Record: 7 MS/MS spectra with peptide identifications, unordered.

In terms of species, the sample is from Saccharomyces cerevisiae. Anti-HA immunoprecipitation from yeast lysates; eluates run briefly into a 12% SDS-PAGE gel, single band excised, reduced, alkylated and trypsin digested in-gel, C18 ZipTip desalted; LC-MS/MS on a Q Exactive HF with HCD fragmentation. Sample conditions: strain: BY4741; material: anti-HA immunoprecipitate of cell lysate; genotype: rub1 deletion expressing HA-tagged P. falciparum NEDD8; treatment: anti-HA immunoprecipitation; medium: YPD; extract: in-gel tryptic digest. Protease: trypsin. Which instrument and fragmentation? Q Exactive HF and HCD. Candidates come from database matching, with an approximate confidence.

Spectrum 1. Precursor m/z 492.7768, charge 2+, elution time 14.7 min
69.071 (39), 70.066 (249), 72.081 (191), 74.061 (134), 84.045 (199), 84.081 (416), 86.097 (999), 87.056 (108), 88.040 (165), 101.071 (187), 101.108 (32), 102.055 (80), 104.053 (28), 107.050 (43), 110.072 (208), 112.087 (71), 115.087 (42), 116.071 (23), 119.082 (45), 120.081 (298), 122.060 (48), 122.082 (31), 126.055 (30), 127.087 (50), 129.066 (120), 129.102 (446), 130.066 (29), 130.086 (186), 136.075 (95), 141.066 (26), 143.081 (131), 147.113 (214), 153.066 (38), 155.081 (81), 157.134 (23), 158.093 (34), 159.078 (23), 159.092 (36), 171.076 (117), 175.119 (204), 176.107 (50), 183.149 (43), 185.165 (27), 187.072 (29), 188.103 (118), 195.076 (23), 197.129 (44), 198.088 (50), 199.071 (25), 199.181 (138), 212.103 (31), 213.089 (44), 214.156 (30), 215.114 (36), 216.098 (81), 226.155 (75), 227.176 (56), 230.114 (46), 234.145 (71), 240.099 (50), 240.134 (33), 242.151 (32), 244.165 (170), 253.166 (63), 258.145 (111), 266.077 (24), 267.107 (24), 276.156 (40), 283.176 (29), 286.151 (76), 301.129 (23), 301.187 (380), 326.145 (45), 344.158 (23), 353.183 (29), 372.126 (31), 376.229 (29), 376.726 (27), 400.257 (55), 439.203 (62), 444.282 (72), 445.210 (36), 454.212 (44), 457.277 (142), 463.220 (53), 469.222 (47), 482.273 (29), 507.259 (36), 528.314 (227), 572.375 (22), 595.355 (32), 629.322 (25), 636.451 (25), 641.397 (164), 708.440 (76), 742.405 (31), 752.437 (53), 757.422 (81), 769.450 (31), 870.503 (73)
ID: NTQLAGVGPK
Est. probability: 99%
Alternative assignments: n/a
Calculated monoisotopic mass: 983.5400 Da
Precursor error: -1.0 ppm
Matched intensity: 55%
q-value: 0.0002
Taxon: Saccharomyces cerevisiae
Stretches of unproven order: none
Peak annotations: {"70.07": "Imm-P", "72.08": "Imm-V", "74.06": "Imm-T", "84.05": "Imm-Q-17", "84.08": "Imm-K-17", "86.10": "Imm-L/I", "87.06": "a1", "101.07": "Imm-Q", "101.11": "Imm-K", "129.10": "y1-18", "130.09": "y1-17", "147.11": "y1", "188.10": "a2", "198.09": "b2-18", "199.07": "b2-17", "216.10": "b2", "226.16": "y2-18", "242.15": "internal-LAG", "244.17": "y2", "283.18": "y3-18", "301.19": "y3", "326.15": "b3-18", "344.16": "b3", "400.26": "y4", "457.28": "y5", "528.31": "y6", "641.40": "y7", "769.45": "y8", "870.50": "y9"}

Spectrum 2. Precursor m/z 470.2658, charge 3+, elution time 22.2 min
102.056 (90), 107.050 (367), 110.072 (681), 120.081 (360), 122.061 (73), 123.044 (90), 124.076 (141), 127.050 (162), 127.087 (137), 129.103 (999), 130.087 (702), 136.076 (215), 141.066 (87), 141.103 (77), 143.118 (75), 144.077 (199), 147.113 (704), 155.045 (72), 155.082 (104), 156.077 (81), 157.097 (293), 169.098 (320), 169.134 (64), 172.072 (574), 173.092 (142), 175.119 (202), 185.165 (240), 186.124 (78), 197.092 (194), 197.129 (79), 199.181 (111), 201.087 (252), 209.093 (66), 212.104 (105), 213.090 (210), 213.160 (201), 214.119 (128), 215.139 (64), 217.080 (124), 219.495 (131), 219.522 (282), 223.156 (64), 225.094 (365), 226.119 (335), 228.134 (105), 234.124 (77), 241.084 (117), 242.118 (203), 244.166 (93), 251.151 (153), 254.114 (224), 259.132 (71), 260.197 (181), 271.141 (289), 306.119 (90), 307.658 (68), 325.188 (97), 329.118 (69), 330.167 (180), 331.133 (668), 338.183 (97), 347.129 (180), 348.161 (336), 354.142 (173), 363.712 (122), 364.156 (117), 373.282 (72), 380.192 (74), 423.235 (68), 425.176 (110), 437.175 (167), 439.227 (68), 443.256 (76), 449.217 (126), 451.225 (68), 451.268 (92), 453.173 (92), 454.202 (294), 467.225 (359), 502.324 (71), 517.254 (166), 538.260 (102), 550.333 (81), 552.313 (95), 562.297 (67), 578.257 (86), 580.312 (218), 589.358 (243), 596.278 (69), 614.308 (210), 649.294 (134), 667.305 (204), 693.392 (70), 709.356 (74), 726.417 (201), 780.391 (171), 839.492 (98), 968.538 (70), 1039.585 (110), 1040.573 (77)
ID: VNGVAELHSELIK
Est. probability: 99%
Alternative assignments: n/a
Calculated monoisotopic mass: 1407.7722 Da
Precursor error: +2.4 ppm
Matched intensity: 35%
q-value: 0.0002
Taxon: Saccharomyces cerevisiae
Stretches of unproven order: V1-N2
Peak annotations: {"102.06": "Imm-E", "110.07": "Imm-H", "129.10": "y1-18", "130.09": "y1-17", "147.11": "y1", "186.12": "a2", "197.09": "b2-17", "214.12": "b2", "228.13": "internal-GVA", "254.11": "b3-17", "260.20": "y2", "271.14": "b3", "330.17": "internal-SEL", "338.18": "internal-LHS", "354.14": "internal-HSE", "363.71": "y6^2", "373.28": "y3", "380.19": "internal-ELH", "423.24": "b5-18", "467.23": "internal-ELHS", "502.32": "y4", "589.36": "y5", "726.42": "y6", "839.49": "y7", "968.54": "y8", "1039.59": "y9"}

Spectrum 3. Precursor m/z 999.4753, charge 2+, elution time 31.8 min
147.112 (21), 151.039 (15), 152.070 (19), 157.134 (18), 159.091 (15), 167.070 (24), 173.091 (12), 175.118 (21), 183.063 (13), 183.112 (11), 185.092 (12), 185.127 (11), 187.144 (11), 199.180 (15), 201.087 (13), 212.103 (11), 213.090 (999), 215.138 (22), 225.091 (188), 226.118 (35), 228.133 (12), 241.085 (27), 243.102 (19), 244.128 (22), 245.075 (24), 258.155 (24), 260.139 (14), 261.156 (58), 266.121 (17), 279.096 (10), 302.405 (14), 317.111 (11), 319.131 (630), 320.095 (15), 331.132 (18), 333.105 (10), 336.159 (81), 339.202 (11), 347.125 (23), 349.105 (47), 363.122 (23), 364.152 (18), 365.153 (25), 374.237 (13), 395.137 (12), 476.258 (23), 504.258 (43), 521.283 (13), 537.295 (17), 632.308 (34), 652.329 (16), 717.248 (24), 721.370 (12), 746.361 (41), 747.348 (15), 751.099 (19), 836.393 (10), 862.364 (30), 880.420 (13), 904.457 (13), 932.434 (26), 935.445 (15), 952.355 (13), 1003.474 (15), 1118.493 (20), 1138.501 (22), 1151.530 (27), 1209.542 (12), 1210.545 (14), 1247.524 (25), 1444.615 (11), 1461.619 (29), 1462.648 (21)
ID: (pyro)-QAAIHQNWADEVDYLNK
Est. probability: 90%
Alternative assignments: n/a
Calculated monoisotopic mass: 1996.9279 Da
Precursor error: +4.1 ppm
Matched intensity: 15%
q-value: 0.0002
Taxon: Saccharomyces cerevisiae
Stretches of unproven order: Q1-H5
Peak annotations: {"147.11": "y1", "159.09": "Imm-W", "226.12": "a3", "244.13": "y2-17", "261.16": "y2", "374.24": "y3", "476.26": "a5", "504.26": "b5", "537.30": "y4", "632.31": "b6", "652.33": "y5", "746.36": "b7", "880.42": "y7", "932.43": "b8", "935.45": "y16-17^2", "1003.47": "b9", "1118.49": "b10", "1247.52": "b11", "1444.62": "b13-17", "1461.62": "b13"}

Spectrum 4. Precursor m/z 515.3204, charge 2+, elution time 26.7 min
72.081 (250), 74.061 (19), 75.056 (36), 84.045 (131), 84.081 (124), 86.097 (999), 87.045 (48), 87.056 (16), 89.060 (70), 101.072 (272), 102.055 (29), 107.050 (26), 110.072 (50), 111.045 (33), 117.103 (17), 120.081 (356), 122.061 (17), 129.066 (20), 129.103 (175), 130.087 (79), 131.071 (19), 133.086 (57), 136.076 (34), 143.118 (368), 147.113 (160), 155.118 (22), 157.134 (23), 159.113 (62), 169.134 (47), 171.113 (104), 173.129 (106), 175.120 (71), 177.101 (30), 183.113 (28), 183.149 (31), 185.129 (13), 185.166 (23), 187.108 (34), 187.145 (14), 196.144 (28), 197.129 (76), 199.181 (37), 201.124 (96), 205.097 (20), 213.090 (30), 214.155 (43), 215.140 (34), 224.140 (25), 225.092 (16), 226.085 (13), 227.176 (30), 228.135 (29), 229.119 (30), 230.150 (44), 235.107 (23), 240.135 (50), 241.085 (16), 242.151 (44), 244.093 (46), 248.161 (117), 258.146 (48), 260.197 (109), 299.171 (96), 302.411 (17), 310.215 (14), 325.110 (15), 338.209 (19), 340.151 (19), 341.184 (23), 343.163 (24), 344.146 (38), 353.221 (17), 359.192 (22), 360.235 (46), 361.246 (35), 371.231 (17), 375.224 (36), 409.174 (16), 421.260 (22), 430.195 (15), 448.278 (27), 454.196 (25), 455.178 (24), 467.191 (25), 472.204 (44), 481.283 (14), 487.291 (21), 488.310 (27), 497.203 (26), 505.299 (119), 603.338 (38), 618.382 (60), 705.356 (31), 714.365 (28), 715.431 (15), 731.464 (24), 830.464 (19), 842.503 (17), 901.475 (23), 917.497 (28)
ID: GIQLIGSLTK
Est. probability: 99%
Alternative assignments: n/a
Calculated monoisotopic mass: 1028.6230 Da
Precursor error: +3.2 ppm
Matched intensity: 51%
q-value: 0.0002
Taxon: Saccharomyces cerevisiae
Stretches of unproven order: G1-I2
Peak annotations: {"74.06": "Imm-T", "84.05": "Imm-Q-17", "84.08": "Imm-K-17", "86.10": "Imm-L/I", "101.07": "Imm-Q", "129.10": "y1-18", "130.09": "y1-17", "143.12": "a2", "147.11": "y1", "171.11": "b2", "230.15": "y2-18", "240.14": "internal-IGS-18", "248.16": "y2", "258.15": "internal-IGS", "299.17": "b3", "359.19": "internal-GSLT", "361.25": "y3", "371.23": "internal-LIGS", "421.26": "y8-18^2", "448.28": "y4", "487.29": "y5-18", "505.30": "y5", "618.38": "y6", "731.46": "y7", "842.50": "y8-17"}

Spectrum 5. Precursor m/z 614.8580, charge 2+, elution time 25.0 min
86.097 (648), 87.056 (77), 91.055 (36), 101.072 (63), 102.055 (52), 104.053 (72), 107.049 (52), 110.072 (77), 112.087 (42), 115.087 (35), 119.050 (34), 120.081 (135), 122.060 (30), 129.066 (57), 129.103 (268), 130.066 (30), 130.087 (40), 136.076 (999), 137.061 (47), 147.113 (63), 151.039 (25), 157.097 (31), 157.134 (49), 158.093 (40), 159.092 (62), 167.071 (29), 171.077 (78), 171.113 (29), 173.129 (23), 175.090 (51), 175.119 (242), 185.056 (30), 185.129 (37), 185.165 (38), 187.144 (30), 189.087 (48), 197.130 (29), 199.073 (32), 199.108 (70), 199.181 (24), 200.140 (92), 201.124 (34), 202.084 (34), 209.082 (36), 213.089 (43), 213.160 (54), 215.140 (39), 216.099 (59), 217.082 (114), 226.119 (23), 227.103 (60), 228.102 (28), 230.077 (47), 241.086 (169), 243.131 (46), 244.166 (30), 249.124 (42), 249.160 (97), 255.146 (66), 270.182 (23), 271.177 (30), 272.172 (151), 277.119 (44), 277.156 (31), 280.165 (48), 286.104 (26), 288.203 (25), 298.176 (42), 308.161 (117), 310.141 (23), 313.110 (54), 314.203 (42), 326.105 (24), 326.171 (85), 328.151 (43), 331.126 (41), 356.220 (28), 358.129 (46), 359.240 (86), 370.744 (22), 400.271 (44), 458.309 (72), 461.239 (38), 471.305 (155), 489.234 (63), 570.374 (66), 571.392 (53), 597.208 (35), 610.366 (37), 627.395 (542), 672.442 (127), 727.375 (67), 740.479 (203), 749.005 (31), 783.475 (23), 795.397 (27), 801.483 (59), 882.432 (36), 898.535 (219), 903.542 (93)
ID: (pyro)-QTIYLGVAKPR
Est. probability: 99%
Alternative assignments: n/a
Calculated monoisotopic mass: 1227.6976 Da
Precursor error: +3.2 ppm
Matched intensity: 56%
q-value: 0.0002
Taxon: Saccharomyces cerevisiae
Stretches of unproven order: Q1-T2
Peak annotations: {"86.10": "Imm-L/I", "101.07": "Imm-Q", "112.09": "Imm-R-17", "129.10": "internal-GV-28", "136.08": "Imm-Y", "157.10": "internal-GV", "158.09": "y1-17", "171.11": "internal-LG", "175.12": "y1", "187.14": "internal-TI-28", "197.13": "internal-TI-18", "200.14": "internal-AK", "213.09": "b2", "215.14": "internal-TI", "249.16": "internal-IY-28", "255.15": "y2-17", "270.18": "internal-LGV", "272.17": "y2", "277.16": "internal-IY", "298.18": "a3", "308.16": "b3-18", "314.20": "y6^2", "326.17": "b3", "370.74": "y7^2", "400.27": "y3", "461.24": "a4", "471.31": "y4", "489.23": "b4", "570.37": "y5", "610.37": "y6-17", "627.40": "y6", "740.48": "y7", "903.54": "y8"}

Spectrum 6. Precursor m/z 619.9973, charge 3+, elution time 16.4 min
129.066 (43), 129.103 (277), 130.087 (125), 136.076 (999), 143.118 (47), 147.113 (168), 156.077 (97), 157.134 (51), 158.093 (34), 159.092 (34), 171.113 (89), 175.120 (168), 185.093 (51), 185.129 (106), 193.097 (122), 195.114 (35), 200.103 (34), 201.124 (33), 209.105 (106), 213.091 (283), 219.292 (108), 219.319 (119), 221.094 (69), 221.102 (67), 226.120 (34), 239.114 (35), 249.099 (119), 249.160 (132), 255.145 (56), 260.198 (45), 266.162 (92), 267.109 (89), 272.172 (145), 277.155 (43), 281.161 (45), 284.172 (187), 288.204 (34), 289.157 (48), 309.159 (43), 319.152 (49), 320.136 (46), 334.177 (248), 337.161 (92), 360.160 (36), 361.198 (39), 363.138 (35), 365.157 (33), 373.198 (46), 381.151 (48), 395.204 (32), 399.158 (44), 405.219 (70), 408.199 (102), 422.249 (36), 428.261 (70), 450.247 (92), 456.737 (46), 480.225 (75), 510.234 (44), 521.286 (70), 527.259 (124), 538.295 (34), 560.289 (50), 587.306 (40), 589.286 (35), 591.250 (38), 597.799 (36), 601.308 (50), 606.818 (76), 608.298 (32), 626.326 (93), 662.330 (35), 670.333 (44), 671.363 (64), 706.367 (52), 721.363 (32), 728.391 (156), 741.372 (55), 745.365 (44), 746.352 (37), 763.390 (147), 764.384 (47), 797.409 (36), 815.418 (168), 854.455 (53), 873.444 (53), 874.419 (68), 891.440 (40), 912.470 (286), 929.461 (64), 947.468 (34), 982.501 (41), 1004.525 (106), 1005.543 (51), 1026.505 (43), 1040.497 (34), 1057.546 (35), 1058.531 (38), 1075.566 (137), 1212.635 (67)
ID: IGYIAQHALQHVNEHK
Est. probability: 99%
Alternative assignments: n/a
Calculated monoisotopic mass: 1856.9646 Da
Precursor error: +3.0 ppm
Matched intensity: 45%
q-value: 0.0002
Taxon: Saccharomyces cerevisiae
Stretches of unproven order: I1-G2, A5-Q6, N13-E14
Peak annotations: {"129.10": "y1-18", "130.09": "y1-17", "136.08": "Imm-Y", "143.12": "a2", "147.11": "y1", "171.11": "b2", "266.16": "y2-18", "284.17": "y2", "334.18": "b3", "337.16": "internal-AQH", "381.15": "internal-NEH", "395.20": "y3-18", "408.20": "internal-AQHA", "450.25": "internal-IAQH", "510.23": "y4-17", "527.26": "y4", "606.82": "y10^2", "626.33": "y5", "662.33": "y11-17^2", "706.37": "y12^2", "746.35": "y6-17", "763.39": "y6", "854.46": "b8", "873.44": "y7-18", "874.42": "y7-17", "891.44": "y7", "1004.53": "y8", "1057.55": "y9-18", "1058.53": "y9-17", "1075.57": "y9", "1212.64": "y10"}

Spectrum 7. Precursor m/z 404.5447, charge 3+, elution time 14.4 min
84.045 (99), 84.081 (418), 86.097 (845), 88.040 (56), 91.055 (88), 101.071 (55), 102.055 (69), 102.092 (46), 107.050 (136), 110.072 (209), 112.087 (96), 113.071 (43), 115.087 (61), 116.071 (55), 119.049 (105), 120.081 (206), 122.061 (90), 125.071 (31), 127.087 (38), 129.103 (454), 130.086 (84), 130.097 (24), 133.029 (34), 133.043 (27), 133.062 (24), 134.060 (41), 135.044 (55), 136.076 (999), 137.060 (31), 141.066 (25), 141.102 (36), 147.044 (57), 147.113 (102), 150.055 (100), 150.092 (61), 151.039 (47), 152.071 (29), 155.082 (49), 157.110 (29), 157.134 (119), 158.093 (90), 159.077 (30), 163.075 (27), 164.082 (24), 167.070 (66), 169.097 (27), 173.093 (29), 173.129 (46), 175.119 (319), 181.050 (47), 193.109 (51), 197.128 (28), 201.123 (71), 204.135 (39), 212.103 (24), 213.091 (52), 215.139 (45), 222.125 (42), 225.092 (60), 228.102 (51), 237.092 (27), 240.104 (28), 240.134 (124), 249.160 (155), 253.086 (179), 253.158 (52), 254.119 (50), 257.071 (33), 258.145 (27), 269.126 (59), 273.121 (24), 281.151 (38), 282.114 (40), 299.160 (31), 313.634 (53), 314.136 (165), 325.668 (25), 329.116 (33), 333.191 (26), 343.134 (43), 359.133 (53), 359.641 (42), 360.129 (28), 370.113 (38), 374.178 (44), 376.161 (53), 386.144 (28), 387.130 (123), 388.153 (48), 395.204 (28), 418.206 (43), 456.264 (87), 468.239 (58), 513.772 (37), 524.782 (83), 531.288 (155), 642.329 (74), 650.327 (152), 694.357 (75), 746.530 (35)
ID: YLERPGGYTR
Est. probability: 90%
Alternative assignments: n/a
Calculated monoisotopic mass: 1210.6095 Da
Precursor error: +2.3 ppm
Matched intensity: 36%
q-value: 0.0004
Taxon: Saccharomyces cerevisiae
Stretches of unproven order: E3-R4, P5-T9
Peak annotations: {"84.05": "Imm-E-18", "86.10": "Imm-L/I", "102.06": "Imm-E", "112.09": "Imm-R-17", "136.08": "Imm-Y", "157.11": "y1-18", "158.09": "y1-17", "175.12": "y1", "212.10": "internal-PGG", "249.16": "a2", "325.67": "y6^2", "395.20": "y7-17^2", "468.24": "y8^2", "524.78": "y9^2", "642.33": "b5-17", "650.33": "y6"}